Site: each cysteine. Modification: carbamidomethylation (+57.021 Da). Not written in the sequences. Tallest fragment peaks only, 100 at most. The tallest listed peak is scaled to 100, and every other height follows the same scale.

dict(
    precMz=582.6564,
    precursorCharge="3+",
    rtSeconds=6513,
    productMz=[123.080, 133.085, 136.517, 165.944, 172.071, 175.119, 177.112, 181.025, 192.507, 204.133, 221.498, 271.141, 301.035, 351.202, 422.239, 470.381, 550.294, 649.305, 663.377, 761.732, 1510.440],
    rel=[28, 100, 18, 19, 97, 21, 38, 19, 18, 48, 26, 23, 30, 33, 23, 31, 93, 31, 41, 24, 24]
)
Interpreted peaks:
* 204.13 = y(2)
* 351.20 = y(3)
* 422.24 = y(4)
* 550.29 = y(6)
* 663.38 = y(7)
* 172.07 = b(2)
* 271.14 = b(3)
Possible identities:
1. GNVLDMAIGVIIGAAFGK [90%]
Mods: none
Chemical formula: C79H132N20O22S
Monoisotopic mass: 1744.9546 Da
Matched intensity: 46%
Backbone bonds with an ion: 7 of 17
Observed mass: 1744.947 Da

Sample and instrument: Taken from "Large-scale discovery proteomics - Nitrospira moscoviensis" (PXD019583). Organism of origin: Nitrospira moscoviensis. The sample: run type: fraction series; strain: M-1; genome: NZ_CP011801.1; material: cells; medium: NOB mineral salts medium with nitrite; setting: membrane bioreactor, steady state; extract: soluble protein fraction, high pH reversed-phase fractionated; fraction: high pH fraction 8. Enzyme used for proteolysis: trypsin. The instrument used was Q Exactive.